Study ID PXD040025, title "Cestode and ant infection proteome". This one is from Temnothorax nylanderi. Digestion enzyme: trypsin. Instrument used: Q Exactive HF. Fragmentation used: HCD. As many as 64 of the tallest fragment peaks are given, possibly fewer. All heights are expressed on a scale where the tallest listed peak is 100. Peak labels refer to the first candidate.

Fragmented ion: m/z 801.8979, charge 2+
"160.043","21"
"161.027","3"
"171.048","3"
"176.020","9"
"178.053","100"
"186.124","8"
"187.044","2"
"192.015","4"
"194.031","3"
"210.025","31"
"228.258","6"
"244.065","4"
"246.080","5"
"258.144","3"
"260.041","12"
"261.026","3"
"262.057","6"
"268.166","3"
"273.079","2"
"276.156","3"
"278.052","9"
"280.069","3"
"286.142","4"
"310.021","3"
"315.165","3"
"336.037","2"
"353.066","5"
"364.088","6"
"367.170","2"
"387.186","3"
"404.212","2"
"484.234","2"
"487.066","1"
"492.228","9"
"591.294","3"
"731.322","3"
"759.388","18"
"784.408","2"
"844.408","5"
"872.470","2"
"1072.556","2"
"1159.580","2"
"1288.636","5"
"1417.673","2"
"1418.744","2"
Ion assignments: 276.156 = y_2 +EK; 492.228 = y_4 +SE; 591.294 = y_5 +V; 759.388 = y_7 +PA; 872.470 = y_8 +I; 1072.556 = y_10 +AE; 1159.580 = y_11 +S; 1288.636 = y_12 +E; 1417.673 = y_13 +E; 186.124 = b_1 +[+57.0215]-K; 315.165 = b_2 +E; 731.322 = b_6; 844.408 = b_7 +I; 258.144 = y_2-H2O; 387.186 = y_3-H2O; 268.166 = PAV internal
Plausible peptides: {"[+57.0215]-KEESAEIPAVSEEK": 0.75, "K[+57.0215]EESAEIPAVSEEK": 0.10}
Observed mass: 1601.781 Da